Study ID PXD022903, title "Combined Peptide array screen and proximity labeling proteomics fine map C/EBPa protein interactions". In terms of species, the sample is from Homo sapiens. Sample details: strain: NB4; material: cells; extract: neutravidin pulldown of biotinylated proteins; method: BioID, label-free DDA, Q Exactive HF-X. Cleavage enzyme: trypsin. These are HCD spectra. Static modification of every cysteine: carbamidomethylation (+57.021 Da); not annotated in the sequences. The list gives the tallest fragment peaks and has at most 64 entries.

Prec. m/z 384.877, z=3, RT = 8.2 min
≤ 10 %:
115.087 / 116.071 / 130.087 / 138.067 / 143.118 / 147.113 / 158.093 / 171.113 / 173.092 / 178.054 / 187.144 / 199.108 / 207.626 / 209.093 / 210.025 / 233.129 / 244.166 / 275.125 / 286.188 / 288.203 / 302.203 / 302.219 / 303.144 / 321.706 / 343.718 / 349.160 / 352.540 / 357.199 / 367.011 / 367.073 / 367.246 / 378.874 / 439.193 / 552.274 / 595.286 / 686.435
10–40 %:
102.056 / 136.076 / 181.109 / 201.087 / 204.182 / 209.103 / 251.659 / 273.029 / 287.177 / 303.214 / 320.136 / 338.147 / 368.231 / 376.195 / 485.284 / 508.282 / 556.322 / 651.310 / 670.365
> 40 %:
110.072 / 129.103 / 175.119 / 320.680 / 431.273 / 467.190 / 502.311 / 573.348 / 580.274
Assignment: HAEELAAQKR (0.99)
Formula: C48H81N17O16
Share of listed intensity explained: 66%
Cleavages seen: 9 of 9
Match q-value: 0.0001
Protein's organism: Homo sapiens
Order not shown by the fragments: none
Explained peaks: 102.056 [imm. E]; 110.072 [imm. H]; 158.093 [y1-NH3]; 173.092 [int AE-CO]; 175.119 [y1]; 181.109 [a2]; 201.087 [int AE]; 207.626 [y3-NH3++]; 209.103 [b2]; 251.659 [y4++]; 286.188 [y2-NH3]; 287.177 [y5++]; 303.214 [y2]; 320.136 [b3-H2O]; 338.147 [b3]; 343.718 [y6++]; 378.874 [precursor-H2O+++]; 431.273 [y3]; 439.193 [a4]; 467.190 [b4]; 485.284 [y4-NH3]; 502.311 [y4]; 508.282 [y9++]; 552.274 [a5]; 556.322 [y5-NH3]; 573.348 [y5]; 580.274 [b5]; 651.310 [b6]; 686.435 [y6]